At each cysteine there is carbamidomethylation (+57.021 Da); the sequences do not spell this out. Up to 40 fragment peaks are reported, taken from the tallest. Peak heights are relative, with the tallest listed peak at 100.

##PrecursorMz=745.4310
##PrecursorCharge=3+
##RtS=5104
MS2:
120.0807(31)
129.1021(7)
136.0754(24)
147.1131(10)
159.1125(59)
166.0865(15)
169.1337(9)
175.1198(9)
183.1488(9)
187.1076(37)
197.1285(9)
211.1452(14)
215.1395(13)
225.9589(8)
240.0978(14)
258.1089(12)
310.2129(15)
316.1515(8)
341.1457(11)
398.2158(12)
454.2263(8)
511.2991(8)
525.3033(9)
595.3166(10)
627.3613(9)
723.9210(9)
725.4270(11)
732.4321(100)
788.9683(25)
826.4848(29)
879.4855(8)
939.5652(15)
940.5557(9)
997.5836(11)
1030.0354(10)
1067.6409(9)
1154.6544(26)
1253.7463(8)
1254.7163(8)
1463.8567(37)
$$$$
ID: SVEQTLIPLVSQITTLINHK
How sure: 0.99
PTMs: none
Formula: C100H172N26O31
Monoisotopic mass: 2233.2682 Da
Precursor error: +1.3 ppm
Share of listed intensity explained: 73%
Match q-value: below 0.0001
Measured neutral mass: 2233.271 Da
Residues whose order the peaks leave open: S1-V2, Q4-L6, P8-L9, S11-Q12, T15-L16, N18-H19
Assignments:
  147.1131 y1
  398.2158 y3
  511.2991 y4
  725.4270 y6
  826.4848 y7
  939.5652 y8
  1154.6544 y10
  627.3613 y11^2
  1463.8567 y13
  732.4321 y13^2
  788.9683 y14^2
  187.1076 b2
  316.1515 b3
  129.1021 y1-H2O
  525.3033 y9-H2O^2
  723.9210 y13-NH3^2
  159.1125 a2
  183.1488 internal IP-CO
  197.1285 internal TL-H2O
  211.1452 internal IP
  215.1395 internal TL
  240.0978 internal EQ-H2O
  258.1089 internal EQ
  310.2129 internal PLV

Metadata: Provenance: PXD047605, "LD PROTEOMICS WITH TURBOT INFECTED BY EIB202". organism=Scophthalmus maximus. The sample: material: liver lipid droplets; time: 48 hours post-injection; treatment: PBS injection (control). The sample was digested using trypsin. The mass spectrometer used was Q Exactive HF, with HCD as the fragmentation method.